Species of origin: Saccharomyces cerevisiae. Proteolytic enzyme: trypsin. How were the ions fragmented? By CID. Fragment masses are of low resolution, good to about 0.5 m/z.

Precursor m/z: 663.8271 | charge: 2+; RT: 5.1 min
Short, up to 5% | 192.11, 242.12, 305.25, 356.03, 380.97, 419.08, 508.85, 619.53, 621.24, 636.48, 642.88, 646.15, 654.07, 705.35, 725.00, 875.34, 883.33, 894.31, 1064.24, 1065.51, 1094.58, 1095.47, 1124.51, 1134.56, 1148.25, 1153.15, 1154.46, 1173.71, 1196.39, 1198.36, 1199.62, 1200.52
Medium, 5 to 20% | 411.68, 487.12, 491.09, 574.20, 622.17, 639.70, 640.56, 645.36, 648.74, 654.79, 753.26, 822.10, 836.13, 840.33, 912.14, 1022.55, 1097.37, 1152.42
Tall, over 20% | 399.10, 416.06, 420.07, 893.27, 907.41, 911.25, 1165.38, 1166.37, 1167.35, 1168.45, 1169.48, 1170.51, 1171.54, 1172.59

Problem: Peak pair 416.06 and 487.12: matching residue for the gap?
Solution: The residue mass of alanine (A) is 71.04, which matches the gap of 71.06.

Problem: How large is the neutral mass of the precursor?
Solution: Using (m/z − 1.00728) × 2, the mass is 1325.640 Da.

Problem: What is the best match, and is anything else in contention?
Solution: [iTRAQ8plex]-DAMMSAPGSR
Confidence: near certain

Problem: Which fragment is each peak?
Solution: 907.41 [y9], 420.07 [b1], 911.25 [b6], 416.06 [y4], 893.27 [b6-H2O], 399.10 [y4-NH3], 622.17 [b3], 654.79 [parent-H2O^2], 840.33 [b5], 753.26 [b4], 836.13 [y8], 574.20 [y6], 1152.42 [b9], 491.09 [b2], 487.12 [y5], 912.14 [b6 iso1], 1065.51 [b8], 883.33 [a6], 894.31 [b6-H2O iso1]

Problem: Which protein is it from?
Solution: ATP-dependent RNA helicase DED1 (DED1, P06634), residues 531 to 540.

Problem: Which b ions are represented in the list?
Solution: b1, b2, b3, b4, b5, b6, b8 and b9.

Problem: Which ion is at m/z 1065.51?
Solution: m/z 1065.51 represents b8, namely the first 8 residues (DAMMSAPG), charge 1+.